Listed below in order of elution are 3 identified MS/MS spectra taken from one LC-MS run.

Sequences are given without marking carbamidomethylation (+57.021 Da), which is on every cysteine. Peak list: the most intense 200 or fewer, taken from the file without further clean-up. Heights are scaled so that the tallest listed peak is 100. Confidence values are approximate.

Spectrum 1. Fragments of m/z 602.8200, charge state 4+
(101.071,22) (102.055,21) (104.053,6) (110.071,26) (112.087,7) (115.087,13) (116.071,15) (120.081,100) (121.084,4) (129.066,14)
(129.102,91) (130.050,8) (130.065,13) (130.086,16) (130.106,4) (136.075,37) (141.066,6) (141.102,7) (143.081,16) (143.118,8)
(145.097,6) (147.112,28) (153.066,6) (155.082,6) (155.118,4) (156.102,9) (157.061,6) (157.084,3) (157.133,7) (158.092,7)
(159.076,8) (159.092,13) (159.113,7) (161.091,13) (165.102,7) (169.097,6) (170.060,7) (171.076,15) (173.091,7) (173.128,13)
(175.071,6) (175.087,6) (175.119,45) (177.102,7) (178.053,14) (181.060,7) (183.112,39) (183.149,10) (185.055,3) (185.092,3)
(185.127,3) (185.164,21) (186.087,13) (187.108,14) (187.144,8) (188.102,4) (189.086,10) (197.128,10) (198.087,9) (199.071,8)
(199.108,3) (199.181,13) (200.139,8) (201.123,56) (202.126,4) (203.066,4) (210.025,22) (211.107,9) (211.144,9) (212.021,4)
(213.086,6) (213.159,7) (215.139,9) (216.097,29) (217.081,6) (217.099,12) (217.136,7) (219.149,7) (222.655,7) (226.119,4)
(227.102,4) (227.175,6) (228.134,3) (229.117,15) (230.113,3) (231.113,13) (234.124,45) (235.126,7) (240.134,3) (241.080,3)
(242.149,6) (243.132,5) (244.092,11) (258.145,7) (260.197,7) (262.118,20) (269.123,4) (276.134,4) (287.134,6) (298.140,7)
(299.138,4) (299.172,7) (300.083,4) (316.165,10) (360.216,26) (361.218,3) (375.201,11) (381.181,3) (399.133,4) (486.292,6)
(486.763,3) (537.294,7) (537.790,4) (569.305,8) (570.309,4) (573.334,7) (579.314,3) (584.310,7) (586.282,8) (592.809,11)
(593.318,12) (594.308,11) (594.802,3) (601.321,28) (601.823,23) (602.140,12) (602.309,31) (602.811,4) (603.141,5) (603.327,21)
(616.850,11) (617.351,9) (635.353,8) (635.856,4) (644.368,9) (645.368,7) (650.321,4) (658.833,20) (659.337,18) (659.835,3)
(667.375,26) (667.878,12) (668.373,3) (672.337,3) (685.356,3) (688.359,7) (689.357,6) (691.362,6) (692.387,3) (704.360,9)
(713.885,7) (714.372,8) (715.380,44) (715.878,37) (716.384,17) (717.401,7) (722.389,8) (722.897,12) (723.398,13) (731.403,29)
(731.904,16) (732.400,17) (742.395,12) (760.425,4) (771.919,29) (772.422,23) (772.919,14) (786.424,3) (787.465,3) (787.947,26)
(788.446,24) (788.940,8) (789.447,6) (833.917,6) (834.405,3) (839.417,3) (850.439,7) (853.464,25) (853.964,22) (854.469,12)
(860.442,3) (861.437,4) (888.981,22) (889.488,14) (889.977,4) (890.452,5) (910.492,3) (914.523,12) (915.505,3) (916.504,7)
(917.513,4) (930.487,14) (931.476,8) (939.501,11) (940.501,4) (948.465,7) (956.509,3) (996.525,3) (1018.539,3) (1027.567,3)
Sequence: EVSTNTAMIQTSKTEITELRR (secure)
Marked peaks: a2 = 201.123 | y1 = 175.119 | y12++ = 731.403 | y11++ = 667.375 | y13++ = 787.947 | y14++ = 853.464 | y13++ isotope = 788.446 | y14++ isotope = 853.964 | Q immonium = 101.071 | y15++ = 888.981 | a1 = 102.055 | y12++ 2nd isotope = 732.400 | y12++ isotope = 731.904 | b2 = 229.117 | y15++ isotope = 889.488 | y12-NH3++ isotope = 723.398 | y12-NH3++ = 722.897 | y14++ 2nd isotope = 854.469 | y11++ isotope = 667.878 | y16++ = 939.501 | y10++ = 616.850 | y10++ isotope = 617.351 | b2-H2O = 211.107 | y13++ 2nd isotope = 788.940 | y1-NH3 = 158.092 | R-NH3 immonium = 112.087 | y3++ = 222.655 | b3-H2O = 298.140 | y9++ = 573.334 | NTA internal = 287.134 | y13++ 3rd isotope = 789.447 | M immonium = 104.053 | NTA-H2O internal = 269.123 | a2 isotope = 202.126 | precursor++++ = 602.811 | y17++ = 996.525

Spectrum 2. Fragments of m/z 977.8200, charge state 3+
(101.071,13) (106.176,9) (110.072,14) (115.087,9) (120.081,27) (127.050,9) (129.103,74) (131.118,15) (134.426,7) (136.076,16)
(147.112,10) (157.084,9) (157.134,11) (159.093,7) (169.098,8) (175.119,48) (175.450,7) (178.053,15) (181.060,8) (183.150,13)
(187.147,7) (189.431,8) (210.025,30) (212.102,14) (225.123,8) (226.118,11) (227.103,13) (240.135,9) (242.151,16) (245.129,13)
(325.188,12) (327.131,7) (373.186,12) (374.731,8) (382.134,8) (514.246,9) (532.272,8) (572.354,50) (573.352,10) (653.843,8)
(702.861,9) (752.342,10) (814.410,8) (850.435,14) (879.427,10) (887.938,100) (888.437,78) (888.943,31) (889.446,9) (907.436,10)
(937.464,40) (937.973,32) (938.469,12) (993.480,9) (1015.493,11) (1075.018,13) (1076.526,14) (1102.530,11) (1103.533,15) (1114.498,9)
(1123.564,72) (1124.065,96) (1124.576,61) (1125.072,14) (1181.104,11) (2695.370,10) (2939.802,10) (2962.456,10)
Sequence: IQTNNNPFQVPIEEQRGDYDLNAVR at M+1 (probable)
Marked peaks: y15++ = 887.938 | y19++ isotope = 1124.065 | y15++ isotope = 888.437 | y19++ = 1123.564 | y19++ 2nd isotope = 1124.576 | y5 = 572.354 | y1 = 175.119 | y16++ = 937.464 | y16++ isotope = 937.973 | y15++ 2nd isotope = 888.943 | F immonium = 120.081 | b2 = 242.151 | Y immonium = 136.076 | y19++ 3rd isotope = 1125.072 | y7 = 850.435 | NP internal = 212.102 | PF internal = 245.129 | Q immonium = 101.071 | y18++ = 1075.018 | b3-H2O = 325.188 | y16++ 2nd isotope = 938.469 | PFQ internal = 373.186 | y5 isotope = 573.352 | y15-NH3++ = 879.427 | y15++ 3rd isotope = 889.446 | b2-NH3 = 225.123

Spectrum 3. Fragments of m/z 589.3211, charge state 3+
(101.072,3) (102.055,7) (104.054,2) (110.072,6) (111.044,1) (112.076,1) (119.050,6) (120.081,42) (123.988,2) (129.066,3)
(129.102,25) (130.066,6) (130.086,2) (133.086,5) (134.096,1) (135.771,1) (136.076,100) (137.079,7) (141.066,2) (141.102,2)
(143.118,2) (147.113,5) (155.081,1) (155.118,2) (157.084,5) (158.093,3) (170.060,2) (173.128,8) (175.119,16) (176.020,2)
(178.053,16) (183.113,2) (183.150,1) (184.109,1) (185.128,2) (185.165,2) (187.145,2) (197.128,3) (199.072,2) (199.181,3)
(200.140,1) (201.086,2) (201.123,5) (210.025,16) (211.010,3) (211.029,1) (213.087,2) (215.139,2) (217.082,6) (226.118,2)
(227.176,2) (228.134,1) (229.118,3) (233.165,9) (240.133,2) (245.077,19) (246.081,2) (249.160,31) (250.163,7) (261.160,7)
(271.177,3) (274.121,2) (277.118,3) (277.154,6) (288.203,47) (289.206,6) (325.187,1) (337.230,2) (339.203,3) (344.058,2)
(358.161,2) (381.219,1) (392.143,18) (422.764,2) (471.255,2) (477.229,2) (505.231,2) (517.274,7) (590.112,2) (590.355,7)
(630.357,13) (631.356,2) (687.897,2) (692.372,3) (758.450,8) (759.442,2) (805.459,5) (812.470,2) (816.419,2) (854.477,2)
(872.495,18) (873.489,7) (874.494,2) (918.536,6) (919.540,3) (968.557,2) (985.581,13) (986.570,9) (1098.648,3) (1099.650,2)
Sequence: YLDEFLLNKINDLR (secure)
Marked peaks: Y immonium = 136.076 | y2 = 288.203 | F immonium = 120.081 | a2 = 249.160 | DE internal = 245.077 | y7 = 872.495 | DEF internal = 392.143 | y1 = 175.119 | y8 = 985.581 | y5 = 630.357 | FL-CO internal = 233.165 | y6 = 758.450 | a2 isotope = 250.163 | E immonium = 102.055 | y4 = 517.274 | FL internal = 261.160 | Y immonium isotope = 137.079 | y2 isotope = 289.206 | b2 = 277.154 | DE-CO internal = 217.082 | LD-CO internal = 201.123 | LL-CO internal = 199.181 | y1-NH3 = 158.093 | LD internal = 229.118 | y2-NH3 = 271.177 | EF internal = 277.118 | LDEF internal = 505.231 | LL internal = 227.176 | y5 isotope = 631.356 | LDE internal = 358.161 | y8-NH3 = 968.557 | DE internal isotope = 246.081 | y11++ = 687.897 | KIND internal = 471.255 | y7-H2O = 854.477 | LN internal = 228.134 | LN-CO internal = 200.140

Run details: Sample organism: Homo sapiens. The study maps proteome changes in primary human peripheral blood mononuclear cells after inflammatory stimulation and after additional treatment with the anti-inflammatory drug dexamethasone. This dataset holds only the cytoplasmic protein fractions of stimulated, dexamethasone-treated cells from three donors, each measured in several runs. Conditions of this sample: material: peripheral blood mononuclear cells; treatment: inflammatory stimulation plus dexamethasone; extract: cytoplasmic proteins. Digest: trypsin. Tandem mass spectra were obtained by HCD.